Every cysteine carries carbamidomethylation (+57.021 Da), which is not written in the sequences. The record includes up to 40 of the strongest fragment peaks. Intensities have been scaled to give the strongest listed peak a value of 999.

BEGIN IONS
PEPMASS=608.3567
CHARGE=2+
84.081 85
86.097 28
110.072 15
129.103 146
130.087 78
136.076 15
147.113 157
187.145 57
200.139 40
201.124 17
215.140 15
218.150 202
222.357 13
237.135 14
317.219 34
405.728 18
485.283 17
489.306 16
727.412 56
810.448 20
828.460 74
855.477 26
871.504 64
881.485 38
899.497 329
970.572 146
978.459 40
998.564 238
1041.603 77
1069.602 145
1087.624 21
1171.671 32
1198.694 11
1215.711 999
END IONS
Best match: TLNRLETAVAK 99%
Modifications: none
Error: +0.5 ppm
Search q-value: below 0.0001
Protein match: ATP synthase subunit 5, mitochondrial (BJF96_g885, A0A2J8CW02)
Protein's organism: Verticillium dahliae
Measured neutral mass: 1214.699 Da
Fragment matches: 1215.71 -> parent, 899.50 -> b8, 998.56 -> b9, 218.15 -> y2, 147.11 -> y1, 970.57 -> a9, 129.10 -> y1-H2O, 1069.60 -> b10, 84.08 -> imm(K-NH3), 130.09 -> y1-NH3, 1041.60 -> a10, 828.46 -> b7, 871.50 -> a8, 187.15 -> a2, 727.41 -> b6, 200.14 -> y2-H2O, 881.49 -> b8-H2O, 317.22 -> y3, 86.10 -> imm(L/I), 810.45 -> b7-H2O, 405.73 -> b7-H2O(2+), 201.12 -> y2-NH3, 485.28 -> b4, 489.31 -> y5, 215.14 -> b2

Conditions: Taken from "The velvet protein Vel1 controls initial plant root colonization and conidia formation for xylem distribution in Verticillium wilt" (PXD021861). In terms of species, the sample is from Verticillium dahliae JR2. Sample conditions: strain: JR2; material: mycelium; medium: potato dextrose medium; time: 72 h growth; extract: GFP-Trap affinity pull-down. Peptides were generated by digestion with trypsin. The experiment used Q Exactive HF as its mass spectrometer. Where isotope peaks gave a fragment's charge, it was converted to its singly charged m/z.